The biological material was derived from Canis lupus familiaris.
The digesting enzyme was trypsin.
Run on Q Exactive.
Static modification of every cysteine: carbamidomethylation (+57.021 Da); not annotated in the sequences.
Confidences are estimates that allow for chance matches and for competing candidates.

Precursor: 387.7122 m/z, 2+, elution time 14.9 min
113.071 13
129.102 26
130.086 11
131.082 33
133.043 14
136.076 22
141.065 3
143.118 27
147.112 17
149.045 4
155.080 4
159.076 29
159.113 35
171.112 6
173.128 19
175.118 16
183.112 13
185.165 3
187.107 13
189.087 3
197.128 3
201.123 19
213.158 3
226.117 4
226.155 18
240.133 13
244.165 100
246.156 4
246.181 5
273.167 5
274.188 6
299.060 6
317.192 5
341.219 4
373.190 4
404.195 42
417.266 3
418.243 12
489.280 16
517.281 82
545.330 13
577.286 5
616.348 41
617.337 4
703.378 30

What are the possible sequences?
ASVLCPK (prob. 0.99)

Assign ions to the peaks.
{"y1": 147.112, "y2": 244.165, "y3": 404.195, "y4": 517.281, "y5": 616.348, "y6": 703.378, "b2": 159.076, "y1-18": 129.102, "y1-17": 130.086, "y2-18": 226.155, "b2-18": 141.065, "b3-18": 240.133, "a2": 131.082, "int(SV-28)": 159.113, "int(VL-28)": 185.165, "int(SV)": 187.107, "int(VL)": 213.158, "int(VLC)": 373.190, "imm C(cam)": 133.043}

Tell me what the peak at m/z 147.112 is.
It is y1 at m/z 147.112: the last residue (K), charge 1+.